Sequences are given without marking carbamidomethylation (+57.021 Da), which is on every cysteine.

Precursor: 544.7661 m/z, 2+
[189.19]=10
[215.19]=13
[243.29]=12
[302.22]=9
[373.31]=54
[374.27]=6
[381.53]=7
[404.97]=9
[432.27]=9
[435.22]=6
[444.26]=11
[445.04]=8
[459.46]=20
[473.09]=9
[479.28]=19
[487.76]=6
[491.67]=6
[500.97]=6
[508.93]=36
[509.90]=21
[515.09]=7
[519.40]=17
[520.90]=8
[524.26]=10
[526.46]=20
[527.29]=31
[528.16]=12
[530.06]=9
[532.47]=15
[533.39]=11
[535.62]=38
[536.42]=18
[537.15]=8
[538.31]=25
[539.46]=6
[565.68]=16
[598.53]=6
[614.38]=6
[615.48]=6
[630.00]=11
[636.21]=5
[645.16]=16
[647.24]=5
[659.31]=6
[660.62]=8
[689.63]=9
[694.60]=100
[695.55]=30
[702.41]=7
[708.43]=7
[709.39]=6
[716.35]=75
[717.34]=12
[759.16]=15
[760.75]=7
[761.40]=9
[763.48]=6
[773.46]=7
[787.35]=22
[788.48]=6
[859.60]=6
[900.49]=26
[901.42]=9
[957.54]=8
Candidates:
- EEEWAAALGL, probability 99%
Calculated mass: 1087.5186 Da; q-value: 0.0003; Measured neutral mass: 1087.518 Da; Order not shown by the fragments: E1-A5
Ions assigned:
- 189.19: y2
- 302.22: y3
- 373.31: y4
- 444.26: y5
- 645.16: b5
- 716.35: b6
- 787.35: b7
- 900.49: b8
- 957.54: b9
- 535.62: prec-H2O^2+
- 374.27: y4 iso1
- 717.34: b6 iso1
- 788.48: b7 iso1
- 901.42: b8 iso1

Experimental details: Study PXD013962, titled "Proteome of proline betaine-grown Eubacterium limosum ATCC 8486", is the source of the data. The biological material was derived from Eubacterium limosum. The study asks which enzymes let the human gut acetogen Eubacterium limosum demethylate proline betaine to N-methyl proline. Cells grown on defined medium with proline betaine were profiled by proteomics, and the proteomes were compared with lactate-grown cells to find the proline betaine:tetrahydrofolate methyltransferase system. Experimental condition: strain: ATCC 8486; material: cells; medium: defined medium with 50 mM proline betaine; treatment: growth substrate proline betaine. Digestion of the proteins employed trypsin. Spectra were acquired on Orbitrap Fusion. Fragments were measured at unit resolution, so match them within 0.5 m/z.